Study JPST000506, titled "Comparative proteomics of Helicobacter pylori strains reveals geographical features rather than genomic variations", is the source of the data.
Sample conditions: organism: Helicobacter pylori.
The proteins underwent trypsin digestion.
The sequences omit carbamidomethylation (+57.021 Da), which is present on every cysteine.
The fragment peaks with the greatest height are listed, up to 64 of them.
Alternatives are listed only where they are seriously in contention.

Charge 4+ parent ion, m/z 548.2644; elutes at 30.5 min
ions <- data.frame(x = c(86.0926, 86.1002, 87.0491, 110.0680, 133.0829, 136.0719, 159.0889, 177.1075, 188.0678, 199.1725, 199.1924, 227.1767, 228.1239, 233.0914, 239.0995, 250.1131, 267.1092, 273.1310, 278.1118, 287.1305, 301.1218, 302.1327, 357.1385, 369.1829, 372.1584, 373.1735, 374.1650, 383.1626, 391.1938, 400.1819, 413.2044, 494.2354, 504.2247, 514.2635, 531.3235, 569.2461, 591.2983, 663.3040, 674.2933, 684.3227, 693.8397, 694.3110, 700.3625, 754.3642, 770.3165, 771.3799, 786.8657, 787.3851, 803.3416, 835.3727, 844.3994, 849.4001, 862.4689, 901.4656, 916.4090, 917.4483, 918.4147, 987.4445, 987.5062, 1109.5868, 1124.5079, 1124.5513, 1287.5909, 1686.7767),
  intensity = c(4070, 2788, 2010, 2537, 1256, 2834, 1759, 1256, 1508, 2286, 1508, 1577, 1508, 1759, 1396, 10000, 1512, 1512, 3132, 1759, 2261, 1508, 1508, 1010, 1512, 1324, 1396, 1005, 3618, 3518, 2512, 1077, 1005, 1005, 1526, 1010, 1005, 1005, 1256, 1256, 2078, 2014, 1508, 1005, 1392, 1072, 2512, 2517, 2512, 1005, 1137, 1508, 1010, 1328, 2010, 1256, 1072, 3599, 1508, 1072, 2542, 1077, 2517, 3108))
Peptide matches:
1. NYLLNWVYHALECTHEK (prob. 0.99)
Modifications: only the fixed ones; Elemental formula: C100H144N26O28S; Calculated mass: 2189.0364 Da; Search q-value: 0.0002; Stretches of unproven order: N1-Y2, T14-K17
Matched peaks: 159.0889 Imm-W, 278.1118 b(2), 374.1650 b(3)-17, 391.1938 b(3), 494.2354 y(8)(2+), 514.2635 y(4), 674.2933 y(5), 693.8397 y(11)(2+), 786.8657 y(12)(2+), 787.3851 b(6)-17, 803.3416 y(6), 835.3727 y(13)-17(2+), 916.4090 y(7), 987.4445 y(8), 1124.5079 y(9), 1287.5909 y(10), 1686.7767 y(13)